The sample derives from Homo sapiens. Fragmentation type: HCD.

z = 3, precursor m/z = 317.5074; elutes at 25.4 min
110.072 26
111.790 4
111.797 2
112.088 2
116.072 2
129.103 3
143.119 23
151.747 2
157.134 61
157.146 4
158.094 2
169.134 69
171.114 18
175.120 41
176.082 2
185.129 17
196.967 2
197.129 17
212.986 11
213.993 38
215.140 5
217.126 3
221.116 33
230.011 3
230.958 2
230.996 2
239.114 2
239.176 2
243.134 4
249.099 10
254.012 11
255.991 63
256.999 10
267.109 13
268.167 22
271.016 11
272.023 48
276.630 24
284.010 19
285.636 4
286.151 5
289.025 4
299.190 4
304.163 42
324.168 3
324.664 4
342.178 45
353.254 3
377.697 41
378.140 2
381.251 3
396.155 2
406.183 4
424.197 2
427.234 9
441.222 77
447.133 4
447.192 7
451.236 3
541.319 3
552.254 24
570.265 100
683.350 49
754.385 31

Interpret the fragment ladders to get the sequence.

A precursor at m/z 317.5074 with charge 3+ means a neutral mass of 949.500 Da.

Reading the y ions from the C-terminus, with water plus a proton (19.018) as the start:
y1 175.120: +156.102 = R
y2 304.163: +129.043 = E
y3 441.222: +137.059 = H
y4 570.265: +129.043 = E
y5 683.350: +113.085 = L/I
y6 754.385: +71.035 = A
The last y ion falls 196.12 short of MH+, which corresponds to a gap that may be P + V (this step gives no order)

Reading from the N-terminal end, the b series starts at a proton (1.007):
b2 197.129: +196.122 = a gap that may be P + V (this step gives no order)
b3 268.167: +71.038 = A
b4 381.251: +113.084 = L/I

What the steps support is {196.122}ALEHER; they leave the rest open. L stands for leucine or isoleucine, which have the same mass.

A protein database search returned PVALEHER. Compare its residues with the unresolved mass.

PV weighs 196.121, for the gap of 196.122.
Calculated mass 949.498 Da; observed 949.500 Da.

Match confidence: 0.99
Peak annotations:
* 570.27 = y4
* 441.22 = y3
* 169.13 = a2
* 157.13 = int AL-28
* 683.35 = y5
* 342.18 = y5^2
* 304.16 = y2
* 175.12 = y1
* 377.70 = y6^2
* 221.12 = y3^2
* 754.39 = y6
* 110.07 = imm. H
* 552.25 = y4-18
* 276.63 = y4-18^2
* 143.12 = int VA-28
* 268.17 = b3
* 171.11 = int VA
* 197.13 = b2
* 185.13 = int AL
* 267.11 = int EH
* 249.10 = int EH-18
* 427.23 = y7^2
* 215.14 = int LE-28
* 286.15 = y2-18
* 243.13 = int LE
* 285.64 = y4^2
* 381.25 = b4
* 353.25 = a4
* 424.20 = y3-17
* 396.16 = int EHE
* 378.14 = int EHE-18
* 239.11 = int EH-28
* 112.09 = imm. R-17
* 158.09 = y1-17